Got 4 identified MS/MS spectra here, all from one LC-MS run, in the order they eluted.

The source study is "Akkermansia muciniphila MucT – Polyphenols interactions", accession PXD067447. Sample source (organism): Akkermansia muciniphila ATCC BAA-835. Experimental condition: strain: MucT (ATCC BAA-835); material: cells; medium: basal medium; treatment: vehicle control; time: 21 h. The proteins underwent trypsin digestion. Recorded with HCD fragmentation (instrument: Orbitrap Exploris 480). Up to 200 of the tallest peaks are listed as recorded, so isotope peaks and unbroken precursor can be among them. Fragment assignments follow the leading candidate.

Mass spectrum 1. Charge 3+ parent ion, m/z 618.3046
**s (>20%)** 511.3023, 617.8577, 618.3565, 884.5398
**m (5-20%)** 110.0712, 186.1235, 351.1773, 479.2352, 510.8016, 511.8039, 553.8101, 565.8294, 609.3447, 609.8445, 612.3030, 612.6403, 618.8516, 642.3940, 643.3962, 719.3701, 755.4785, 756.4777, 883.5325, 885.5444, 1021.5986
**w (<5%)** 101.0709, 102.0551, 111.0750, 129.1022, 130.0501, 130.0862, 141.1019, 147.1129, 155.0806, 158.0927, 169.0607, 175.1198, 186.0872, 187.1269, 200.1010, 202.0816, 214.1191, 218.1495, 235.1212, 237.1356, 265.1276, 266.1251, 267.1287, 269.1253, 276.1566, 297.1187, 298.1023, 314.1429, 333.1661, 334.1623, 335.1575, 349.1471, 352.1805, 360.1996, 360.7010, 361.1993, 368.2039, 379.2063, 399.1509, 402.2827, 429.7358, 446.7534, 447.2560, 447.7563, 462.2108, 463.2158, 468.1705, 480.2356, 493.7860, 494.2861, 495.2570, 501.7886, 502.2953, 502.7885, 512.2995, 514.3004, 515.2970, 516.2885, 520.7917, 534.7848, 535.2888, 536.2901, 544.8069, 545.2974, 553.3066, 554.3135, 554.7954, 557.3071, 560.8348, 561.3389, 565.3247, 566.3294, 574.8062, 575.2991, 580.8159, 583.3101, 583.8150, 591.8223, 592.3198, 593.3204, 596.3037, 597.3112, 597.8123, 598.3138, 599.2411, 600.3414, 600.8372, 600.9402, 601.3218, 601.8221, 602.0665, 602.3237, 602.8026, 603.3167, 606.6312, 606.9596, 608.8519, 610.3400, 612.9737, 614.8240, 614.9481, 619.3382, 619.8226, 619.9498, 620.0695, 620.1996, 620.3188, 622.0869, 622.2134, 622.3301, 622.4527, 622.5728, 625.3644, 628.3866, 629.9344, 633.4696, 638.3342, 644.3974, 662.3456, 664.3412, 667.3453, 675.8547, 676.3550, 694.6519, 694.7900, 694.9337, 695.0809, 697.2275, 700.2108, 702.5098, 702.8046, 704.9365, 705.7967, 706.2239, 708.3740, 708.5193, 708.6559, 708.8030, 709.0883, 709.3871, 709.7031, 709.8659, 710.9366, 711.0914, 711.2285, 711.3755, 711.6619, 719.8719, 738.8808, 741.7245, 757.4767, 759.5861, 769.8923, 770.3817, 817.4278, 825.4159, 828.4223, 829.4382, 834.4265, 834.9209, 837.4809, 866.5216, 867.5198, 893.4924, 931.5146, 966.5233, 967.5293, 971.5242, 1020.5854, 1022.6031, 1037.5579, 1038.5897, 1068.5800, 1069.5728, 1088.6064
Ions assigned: a(1) = 101.0709 | immonium E = 102.0551 | y(1)-H2O = 129.1022 | y(1)-NH3 = 130.0862 | y(1) = 147.1129 | a(2) = 158.0927 | b(2)-NH3 = 169.0607 | b(2) = 186.0872 | y(2) = 218.1495 | b(3)-H2O = 297.1187 | b(3)-NH3 = 298.1023 | b(4)-NH3 = 399.1509 | y(4) = 495.2570 | y(10)-NH3^2 = 574.8062 | y(10)^2 = 583.3101 | y(10)^2+i = 583.8150 | y(5) = 596.3037 | y(5)+i = 597.3112 | y(5)+2i = 598.3138 | b(6)-H2O = 599.2411 | precursor-H2O^3 = 612.3030 | precursor-H2O^3+i = 612.6403 | precursor-H2O^3+2i = 612.9737 | y(12)-NH3^2 = 667.3453 | y(12)^2 = 675.8547 | y(12)^2+i = 676.3550 | y(6) = 709.3871 | y(13)^2 = 719.3701 | y(13)^2+i = 719.8719 | y(14)^2 = 769.8923 | y(15)-H2O^2 = 825.4159 | y(7) = 837.4809 | y(8) = 966.5233 | y(8)+i = 967.5293 | y(9) = 1037.5579
Interpretation: QGETSNAQAEKITYNAK
Match confidence: 90%
Mods: none
Precursor error: -2.3 ppm
Intensity explained: 10%
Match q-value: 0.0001
Protein: Organic solvent tolerance-like N-terminal domain-containing protein (Amuc_0678, B2UPY0)
Position in protein: 238-254
Order taken from the database: Q1-G2, N6-A7, Y14-N15
Another precursor seems to contribute: NVHQIPRLEK [z=2] - b(2) = 214.1191 | y(2) = 276.1566 | b(3) = 351.1773 | b(4) = 479.2352 | b(5) = 592.3198 | y(5) = 642.3940 | y(6) = 755.4785 | y(7) = 883.5325

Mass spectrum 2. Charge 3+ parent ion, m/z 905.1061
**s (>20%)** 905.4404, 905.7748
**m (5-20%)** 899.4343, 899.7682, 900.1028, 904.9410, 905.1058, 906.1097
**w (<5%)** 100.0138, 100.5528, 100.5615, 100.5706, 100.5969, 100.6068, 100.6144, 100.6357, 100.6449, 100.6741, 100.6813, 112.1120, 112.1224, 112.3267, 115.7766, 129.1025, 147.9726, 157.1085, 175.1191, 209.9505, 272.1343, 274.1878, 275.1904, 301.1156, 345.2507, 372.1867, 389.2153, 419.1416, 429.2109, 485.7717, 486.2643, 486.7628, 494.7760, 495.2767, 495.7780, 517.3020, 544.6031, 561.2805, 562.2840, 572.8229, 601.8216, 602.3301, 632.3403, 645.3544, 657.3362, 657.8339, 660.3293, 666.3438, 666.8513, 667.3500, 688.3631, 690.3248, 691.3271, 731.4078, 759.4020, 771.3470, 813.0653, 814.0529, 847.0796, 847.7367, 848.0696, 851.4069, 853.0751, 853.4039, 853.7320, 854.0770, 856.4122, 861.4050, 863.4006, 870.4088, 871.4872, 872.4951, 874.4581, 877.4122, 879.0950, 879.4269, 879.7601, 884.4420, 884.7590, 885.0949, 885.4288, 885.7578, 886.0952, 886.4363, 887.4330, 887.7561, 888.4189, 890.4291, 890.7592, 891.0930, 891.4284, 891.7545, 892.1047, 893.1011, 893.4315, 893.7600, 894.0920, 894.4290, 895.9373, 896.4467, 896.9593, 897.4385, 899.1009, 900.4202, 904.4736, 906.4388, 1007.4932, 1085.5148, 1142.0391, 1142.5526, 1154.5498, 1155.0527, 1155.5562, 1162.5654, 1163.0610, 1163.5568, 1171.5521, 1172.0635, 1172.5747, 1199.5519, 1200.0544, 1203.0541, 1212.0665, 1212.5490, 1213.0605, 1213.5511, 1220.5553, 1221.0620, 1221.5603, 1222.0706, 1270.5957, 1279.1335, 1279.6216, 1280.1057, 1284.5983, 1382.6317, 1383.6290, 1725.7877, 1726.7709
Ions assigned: y(1)-H2O = 157.1085 | y(1) = 175.1191 | internal-RD = 272.1343 | y(2) = 274.1878 | y(2)+i = 275.1904 | y(3)-NH3 = 372.1867 | y(3) = 389.2153 | y(7)-H2O^2 = 485.7717 | y(7)-NH3^2 = 486.2643 | y(7)-NH3^2+i = 486.7628 | y(7)^2 = 494.7760 | y(7)^2+i = 495.2767 | y(7)^2+2i = 495.7780 | y(9)^2 = 601.8216 | y(10)-H2O^2 = 657.3362 | y(10)-NH3^2 = 657.8339 | y(10)^2 = 666.3438 | y(10)^2+i = 666.8513 | y(10)^2+2i = 667.3500 | b(6) = 771.3470 | y(20)^3 = 853.0751 | b(7)-NH3 = 853.4039 | b(14)^2 = 863.4006 | b(7) = 870.4088 | precursor-H2O^3 = 899.1009 | precursor-NH3^3 = 899.4343 | precursor-NH3^3+i = 899.7682 | precursor-NH3^3+2i = 900.1028 | precursor^3 = 905.1058 | b(8) = 1007.4932 | b(18)-NH3^2 = 1154.5498 | b(18)-NH3^2+i = 1155.0527 | b(18)-NH3^2+2i = 1155.5562 | b(18)^2 = 1163.0610 | b(18)^2+i = 1163.5568 | b(19)-NH3^2 = 1212.0665 | b(19)^2 = 1220.5553 | b(19)^2+i = 1221.0620 | b(19)^2+2i = 1221.5603 | b(19)^2+3i = 1222.0706 | y(20)-NH3^2 = 1270.5957 | b(11) = 1382.6317 | b(11)+i = 1383.6290 | b(14) = 1725.7877
Interpretation: RFSHNEVHPYDEVDWTRRDVR
Match confidence: 90%
Mods: none
Precursor error: +2.2 ppm
Intensity explained: 28%
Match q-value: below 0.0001
Protein: Vitamin B12-dependent ribonucleotide reductase (Amuc_1970, B2UNR7)
Position in protein: 35-55
Order taken from the database: F2-E6, P9-D11, V13-D14, W15-R18

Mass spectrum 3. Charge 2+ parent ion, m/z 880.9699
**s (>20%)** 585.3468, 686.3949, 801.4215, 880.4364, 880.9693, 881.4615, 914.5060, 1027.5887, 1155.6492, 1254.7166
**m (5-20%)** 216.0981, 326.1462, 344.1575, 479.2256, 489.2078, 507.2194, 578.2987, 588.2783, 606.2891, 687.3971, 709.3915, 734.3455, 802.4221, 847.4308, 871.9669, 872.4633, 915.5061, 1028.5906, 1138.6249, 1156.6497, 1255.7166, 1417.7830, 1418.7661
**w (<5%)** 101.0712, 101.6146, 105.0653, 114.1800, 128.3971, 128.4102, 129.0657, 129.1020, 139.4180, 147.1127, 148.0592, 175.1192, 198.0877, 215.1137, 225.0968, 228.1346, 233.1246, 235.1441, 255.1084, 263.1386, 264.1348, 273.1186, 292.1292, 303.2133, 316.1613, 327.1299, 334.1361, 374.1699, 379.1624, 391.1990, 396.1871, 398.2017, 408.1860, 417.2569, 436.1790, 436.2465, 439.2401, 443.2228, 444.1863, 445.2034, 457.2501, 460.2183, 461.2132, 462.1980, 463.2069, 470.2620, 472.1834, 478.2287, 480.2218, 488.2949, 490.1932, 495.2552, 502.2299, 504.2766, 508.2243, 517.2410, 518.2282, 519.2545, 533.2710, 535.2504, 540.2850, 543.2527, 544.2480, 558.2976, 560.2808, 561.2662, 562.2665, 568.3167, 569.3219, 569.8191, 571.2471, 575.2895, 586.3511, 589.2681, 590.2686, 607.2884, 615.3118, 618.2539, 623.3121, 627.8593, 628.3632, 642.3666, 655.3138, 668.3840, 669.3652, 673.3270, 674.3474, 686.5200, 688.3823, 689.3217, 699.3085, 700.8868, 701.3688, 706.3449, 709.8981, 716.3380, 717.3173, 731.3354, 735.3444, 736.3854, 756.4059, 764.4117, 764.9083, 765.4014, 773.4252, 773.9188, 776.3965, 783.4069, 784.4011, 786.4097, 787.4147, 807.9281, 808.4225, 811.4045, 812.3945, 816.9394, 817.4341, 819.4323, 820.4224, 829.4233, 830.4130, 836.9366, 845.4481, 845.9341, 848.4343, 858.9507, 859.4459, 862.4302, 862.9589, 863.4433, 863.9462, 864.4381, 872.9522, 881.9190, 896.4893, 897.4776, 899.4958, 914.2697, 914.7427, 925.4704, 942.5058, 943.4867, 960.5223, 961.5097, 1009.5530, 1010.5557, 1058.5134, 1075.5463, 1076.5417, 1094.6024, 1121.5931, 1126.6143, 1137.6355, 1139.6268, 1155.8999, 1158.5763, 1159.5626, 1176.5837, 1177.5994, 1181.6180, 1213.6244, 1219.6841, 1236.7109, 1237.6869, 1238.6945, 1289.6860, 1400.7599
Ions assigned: a(2) = 101.0712 | b(2) = 129.0657 | y(1)-H2O = 129.1020 | y(1) = 147.1127 | b(3)-H2O = 198.0877 | b(3) = 216.0981 | internal-VQ = 228.1346 | internal-YV-CO = 235.1441 | internal-GSQ-H2O = 255.1084 | internal-YV = 263.1386 | internal-QY-CO = 264.1348 | internal-GSQ = 273.1186 | internal-QY = 292.1292 | y(2) = 303.2133 | a(4) = 316.1613 | b(4)-H2O = 326.1462 | b(4)-NH3 = 327.1299 | b(4) = 344.1575 | internal-SQY = 379.1624 | internal-QYV = 391.1990 | y(3) = 417.2569 | internal-PANR = 439.2401 | internal-QLLD = 470.2620 | internal-SQYV = 478.2287 | a(5) = 479.2256 | y(4) = 488.2949 | b(5)-H2O = 489.2078 | b(5)-NH3 = 490.1932 | b(5) = 507.2194 | b(5)+i = 508.2243 | internal-QYVQ = 519.2545 | y(5)-NH3 = 568.3167 | y(5)-NH3+i = 569.3219 | y(10)-NH3^2 = 569.8191 | y(5) = 585.3468 | y(5)+i = 586.3511 | b(6)-H2O = 588.2783 | b(6) = 606.2891 | b(6)+i = 607.2884 | y(11)^2 = 627.8593 | y(11)^2+i = 628.3632 | y(6)-H2O = 668.3840 | y(6)-NH3 = 669.3652 | y(6) = 686.3949 | y(6)+i = 687.3971 | y(12)-NH3^2 = 700.8868 | y(12)^2 = 709.3915 | y(12)^2+i = 709.8981 | b(7)-H2O = 716.3380 | b(7)-NH3 = 717.3173 | b(7) = 734.3455 | b(7)+i = 735.3444 | y(13)-H2O^2 = 764.4117 | y(13)-NH3^2 = 764.9083 | y(13)^2 = 773.4252 | y(7)-H2O = 783.4069 | y(7)-NH3 = 784.4011 | y(7) = 801.4215 | y(7)+i = 802.4221 | y(14)-NH3^2 = 808.4225 | y(14)^2 = 816.9394 | y(14)^2+i = 817.4341 | a(8) = 819.4323 | b(8)-H2O = 829.4233 | y(15)-NH3^2 = 836.9366 | y(15)^2 = 845.4481 | b(8) = 847.4308 | b(8)+i = 848.4343 | precursor-H2O^2 = 871.9669 | precursor-NH3^2 = 872.4633 | precursor^2 = 880.9693 | y(8)-H2O = 896.4893 | y(8)-NH3 = 897.4776 | y(8) = 914.5060 | y(8)+i = 915.5061 | b(9)-H2O = 942.5058 | b(9)-NH3 = 943.4867 | b(9) = 960.5223 | y(9) = 1027.5887 | y(9)+i = 1028.5906 | b(10)-NH3 = 1058.5134 | b(10) = 1075.5463 | b(10)+i = 1076.5417 | y(10)-H2O = 1137.6355 | y(10)-NH3 = 1138.6249 | y(10)-NH3+i = 1139.6268 | y(10) = 1155.6492 | y(10)+i = 1156.6497 | b(11)-H2O = 1158.5763 | b(11)-NH3 = 1159.5626 | b(11) = 1176.5837 | y(11)-H2O = 1236.7109 | y(11)-NH3 = 1237.6869 | y(11)-NH3+i = 1238.6945 | y(11) = 1254.7166 | y(11)+i = 1255.7166 | y(12)-NH3 = 1400.7599 | y(12) = 1417.7830
Interpretation: AGSQYVQLLDTPANRK
Match confidence: 99%
Mods: none
Precursor error: +2.0 ppm
Intensity explained: 69%
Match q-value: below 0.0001
Protein: Tetratricopeptide TPR_2 repeat protein (Amuc_0544, B2UP12)
Position in protein: 1015-1030
Order taken from the database: none

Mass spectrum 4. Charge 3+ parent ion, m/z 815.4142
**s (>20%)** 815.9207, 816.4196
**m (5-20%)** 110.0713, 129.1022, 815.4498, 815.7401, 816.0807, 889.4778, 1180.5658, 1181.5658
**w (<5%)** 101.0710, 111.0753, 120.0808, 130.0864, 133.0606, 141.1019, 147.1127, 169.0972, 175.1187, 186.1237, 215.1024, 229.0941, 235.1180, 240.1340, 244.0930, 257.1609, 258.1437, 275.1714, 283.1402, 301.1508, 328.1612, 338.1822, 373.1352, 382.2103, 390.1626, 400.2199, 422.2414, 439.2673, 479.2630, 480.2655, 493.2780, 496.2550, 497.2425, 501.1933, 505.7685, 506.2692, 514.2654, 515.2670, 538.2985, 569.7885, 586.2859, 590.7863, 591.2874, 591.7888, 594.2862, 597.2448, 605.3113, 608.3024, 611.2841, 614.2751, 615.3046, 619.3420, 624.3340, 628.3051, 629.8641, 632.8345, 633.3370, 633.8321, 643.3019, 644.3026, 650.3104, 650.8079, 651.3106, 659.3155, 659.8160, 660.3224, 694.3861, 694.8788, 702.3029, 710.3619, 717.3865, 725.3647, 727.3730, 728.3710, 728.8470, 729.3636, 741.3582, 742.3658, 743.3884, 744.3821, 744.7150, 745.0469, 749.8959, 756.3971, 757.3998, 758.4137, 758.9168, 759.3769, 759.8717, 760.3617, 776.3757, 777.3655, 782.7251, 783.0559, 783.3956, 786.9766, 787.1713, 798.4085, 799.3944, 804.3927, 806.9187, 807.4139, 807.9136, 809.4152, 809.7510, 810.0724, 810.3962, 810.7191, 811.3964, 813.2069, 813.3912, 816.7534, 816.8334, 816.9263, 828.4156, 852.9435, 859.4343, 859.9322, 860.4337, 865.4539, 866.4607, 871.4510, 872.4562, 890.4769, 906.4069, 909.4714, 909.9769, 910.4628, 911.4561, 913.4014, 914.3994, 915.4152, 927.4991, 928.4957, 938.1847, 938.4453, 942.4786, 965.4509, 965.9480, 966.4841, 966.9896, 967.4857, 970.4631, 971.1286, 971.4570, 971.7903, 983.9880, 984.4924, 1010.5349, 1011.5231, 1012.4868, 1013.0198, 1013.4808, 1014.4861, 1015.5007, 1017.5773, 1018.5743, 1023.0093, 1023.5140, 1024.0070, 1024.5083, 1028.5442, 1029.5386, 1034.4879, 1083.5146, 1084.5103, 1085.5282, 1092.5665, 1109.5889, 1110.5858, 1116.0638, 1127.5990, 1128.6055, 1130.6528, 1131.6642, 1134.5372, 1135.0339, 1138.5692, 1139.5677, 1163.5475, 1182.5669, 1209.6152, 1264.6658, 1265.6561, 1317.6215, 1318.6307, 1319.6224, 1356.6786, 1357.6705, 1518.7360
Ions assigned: immonium Q = 101.0710 | immonium H = 110.0713 | immonium H+i = 111.0753 | immonium F = 120.0808 | y(1)-H2O = 129.1022 | y(1)-NH3 = 130.0864 | internal-PA-CO = 141.1019 | y(1) = 147.1127 | internal-PA = 169.0972 | internal-GK = 186.1237 | b(2) = 215.1024 | internal-NN = 229.0941 | internal-HP = 235.1180 | y(4)^2 = 240.1340 | y(2)-H2O = 257.1609 | y(2)-NH3 = 258.1437 | y(2) = 275.1714 | internal-DGK = 301.1508 | internal-NNV = 328.1612 | internal-TVH = 338.1822 | b(4)-H2O = 382.2103 | b(4) = 400.2199 | y(3) = 422.2414 | y(4) = 479.2630 | y(4)+i = 480.2655 | b(5)-H2O = 496.2550 | b(5)-NH3 = 497.2425 | b(10)-H2O^2 = 505.7685 | b(10)-H2O^2+i = 506.2692 | b(5) = 514.2654 | y(11)^2 = 590.7863 | y(11)^2+i = 591.2874 | y(11)^2+2i = 591.7888 | y(5) = 594.2862 | b(6)-NH3 = 611.2841 | b(6) = 628.3051 | b(12)^2 = 632.8345 | b(12)^2+i = 633.3370 | y(12)-H2O^2 = 650.3104 | y(12)-NH3^2 = 650.8079 | y(12)-NH3^2+i = 651.3106 | y(12)^2 = 659.3155 | y(12)^2+i = 659.8160 | y(12)^2+2i = 660.3224 | b(7) = 727.3730 | b(7)+i = 728.3710 | y(6) = 741.3582 | y(6)+i = 742.3658 | y(14)^2 = 759.3769 | y(14)^2+i = 759.8717 | precursor-H2O^3 = 809.4152 | precursor-H2O^3+i = 809.7510 | b(8) = 828.4156 | y(16)^2 = 859.4343 | y(16)^2+i = 859.9322 | y(16)^2+2i = 860.4337 | b(9)-H2O = 909.4714 | b(9)-NH3 = 910.4628 | y(8) = 913.4014 | y(8)+i = 914.3994 | b(9) = 927.4991 | b(9)+i = 928.4957 | b(10)-H2O = 1010.5349 | b(10)-NH3 = 1011.5231 | y(9) = 1012.4868 | y(19)^2 = 1023.0093 | b(10) = 1028.5442 | b(10)+i = 1029.5386 | y(10) = 1083.5146 | y(10)+i = 1084.5103 | b(21)^2 = 1085.5282 | b(11)-H2O = 1109.5889 | b(11)-NH3 = 1110.5858 | b(11) = 1127.5990 | b(11)+i = 1128.6055 | y(11)-NH3 = 1163.5475 | y(11) = 1180.5658 | y(11)+i = 1181.5658 | y(11)+2i = 1182.5669 | b(12) = 1264.6658 | y(12) = 1317.6215 | y(12)+i = 1318.6307
Interpretation: VDGKNNVTVTVHPAVGDFDGFQK
Match confidence: 99%
Mods: none
Precursor error: +3.1 ppm
Intensity explained: 35%
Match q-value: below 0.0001
Protein: Glycoside hydrolase family 31 (Amuc_1008, B2UQU9)
Position in protein: 729-751
Order taken from the database: V1-D2, G3-K4, G16-D17
Another precursor seems to contribute: DQEQLKPALDAFQK [z=2] - b(2) = 244.0930 | b(3) = 373.1352 | y(4) = 493.2780 | b(4) = 501.1933 | y(5) = 608.3024 | b(5) = 614.2751 | y(8) = 889.4778 | y(9) = 1017.5773 | y(10) = 1130.6528 | b(10) = 1138.5692 | b(11) = 1209.6152 | b(12) = 1356.6786